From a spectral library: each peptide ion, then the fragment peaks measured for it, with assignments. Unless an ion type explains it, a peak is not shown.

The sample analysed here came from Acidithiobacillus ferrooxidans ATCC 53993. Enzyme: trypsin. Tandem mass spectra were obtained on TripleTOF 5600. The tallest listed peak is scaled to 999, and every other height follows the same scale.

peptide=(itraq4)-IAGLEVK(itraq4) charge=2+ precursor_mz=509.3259
145.11	601	tag ion
230.20	195	a1
258.20	229	b1
291.22	999	y1
386.25	237	b3
390.28	745	y2
471.34	64	a4
499.33	185	b4
501.31	210	y3-H2O
519.32	294	y3
600.38	80	a5
628.37	391	b5
632.40	156	y4
689.43	399	y5
727.45	221	b6
742.45	86	y6-H2O
760.47	963	y6
Confidence: 99%

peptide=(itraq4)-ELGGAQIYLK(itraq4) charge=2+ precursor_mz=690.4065
274.15	306	b1
404.30	384	y2
444.25	168	b3
501.28	363	b4
567.36	327	y3
572.32	310	b5
680.44	132	y4
700.38	440	b6
813.47	161	b7
976.56	157	y8-NH3
993.57	257	y8
1106.67	265	y9
1379.81	999	parent
Confidence: 99%